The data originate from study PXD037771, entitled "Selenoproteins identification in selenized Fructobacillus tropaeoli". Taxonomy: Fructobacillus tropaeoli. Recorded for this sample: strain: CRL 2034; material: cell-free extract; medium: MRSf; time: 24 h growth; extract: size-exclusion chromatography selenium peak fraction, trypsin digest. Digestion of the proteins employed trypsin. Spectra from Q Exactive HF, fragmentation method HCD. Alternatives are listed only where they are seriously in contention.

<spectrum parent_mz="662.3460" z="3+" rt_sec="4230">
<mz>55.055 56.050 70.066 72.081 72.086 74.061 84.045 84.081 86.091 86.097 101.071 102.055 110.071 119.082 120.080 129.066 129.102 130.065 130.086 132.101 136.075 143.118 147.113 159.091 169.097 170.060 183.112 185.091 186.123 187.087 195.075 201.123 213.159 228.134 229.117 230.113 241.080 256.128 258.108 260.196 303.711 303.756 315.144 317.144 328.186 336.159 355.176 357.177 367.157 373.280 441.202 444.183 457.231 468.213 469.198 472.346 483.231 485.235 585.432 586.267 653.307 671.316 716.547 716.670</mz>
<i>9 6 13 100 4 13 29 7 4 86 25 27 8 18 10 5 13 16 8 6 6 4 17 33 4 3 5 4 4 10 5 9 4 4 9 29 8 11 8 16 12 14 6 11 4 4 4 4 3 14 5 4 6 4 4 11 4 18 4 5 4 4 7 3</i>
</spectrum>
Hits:
1. TQSPAWQEVEEDIVILK (confidence 0.99)
Elemental formula: C89H141N21O30
Explained intensity: 74%
Bonds covered: 9 of 16
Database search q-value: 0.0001
Protein match: Phosphoenolpyruvate carboxylase (ppcA, A0ABM9MYX5)
Residues: 439-455
Organism: Fructobacillus tropaeoli
Order taken from the database: T1-Q2, P4-A5, Q7-D12
Peak assignments: 70.07 -> Imm-P | 72.08 -> Imm-V | 74.06 -> y1^2 | 84.05 -> Imm-E-H2O | 84.08 -> Imm-K-NH3 | 86.10 -> Imm-L/I | 101.07 -> Imm-Q | 102.06 -> Imm-E | 129.10 -> y1-H2O | 130.09 -> y1-NH3 | 147.11 -> y1 | 159.09 -> Imm-W | 169.10 -> int PA | 185.09 -> int SP | 201.12 -> int EV-CO | 213.16 -> int IV | 229.12 -> int EV | 230.11 -> b2 | 256.13 -> int SPA | 258.11 -> int QE | 260.20 -> y2 | 315.14 -> int WQ | 317.14 -> b3 | 328.19 -> int DIV | 355.18 -> int PAW | 357.18 -> int QEV | 373.28 -> y3 | 457.23 -> int EDIV | 468.21 -> b5-NH3 | 472.35 -> y4 | 483.23 -> int PAWQ | 485.24 -> b5 | 585.43 -> y5 | 653.31 -> b6-H2O | 671.32 -> b6